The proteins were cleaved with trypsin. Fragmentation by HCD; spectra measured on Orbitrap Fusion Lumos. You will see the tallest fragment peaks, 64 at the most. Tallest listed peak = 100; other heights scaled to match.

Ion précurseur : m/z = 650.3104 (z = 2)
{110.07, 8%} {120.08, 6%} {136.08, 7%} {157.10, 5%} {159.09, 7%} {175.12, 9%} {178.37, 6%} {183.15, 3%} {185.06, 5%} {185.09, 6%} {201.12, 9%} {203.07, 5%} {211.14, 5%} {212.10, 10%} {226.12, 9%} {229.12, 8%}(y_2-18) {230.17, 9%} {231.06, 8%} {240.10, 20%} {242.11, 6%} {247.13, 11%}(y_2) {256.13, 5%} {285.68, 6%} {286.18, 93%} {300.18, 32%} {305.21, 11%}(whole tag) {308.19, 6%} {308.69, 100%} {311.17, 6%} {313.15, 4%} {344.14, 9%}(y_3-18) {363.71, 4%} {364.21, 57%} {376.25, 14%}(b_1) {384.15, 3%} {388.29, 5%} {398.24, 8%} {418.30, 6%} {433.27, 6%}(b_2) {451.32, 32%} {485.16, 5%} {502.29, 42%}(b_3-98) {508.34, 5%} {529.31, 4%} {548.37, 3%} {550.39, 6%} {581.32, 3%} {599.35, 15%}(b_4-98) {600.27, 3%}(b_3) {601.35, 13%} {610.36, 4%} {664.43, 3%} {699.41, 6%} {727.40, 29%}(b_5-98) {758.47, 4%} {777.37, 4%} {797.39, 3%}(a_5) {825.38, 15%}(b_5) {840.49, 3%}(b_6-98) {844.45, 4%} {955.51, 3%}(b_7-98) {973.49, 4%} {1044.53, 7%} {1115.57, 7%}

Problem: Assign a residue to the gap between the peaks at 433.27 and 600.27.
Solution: The residue matching the gap of 167.00 is serine (S) with phosphorylation, residue mass 167.00.

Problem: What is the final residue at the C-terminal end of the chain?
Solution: Leucine or isoleucine, L/I.

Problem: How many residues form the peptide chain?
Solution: It has 9 residues.

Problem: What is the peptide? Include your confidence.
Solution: [+304.2071]-AGS[+79.9663]PQLDDI, 99%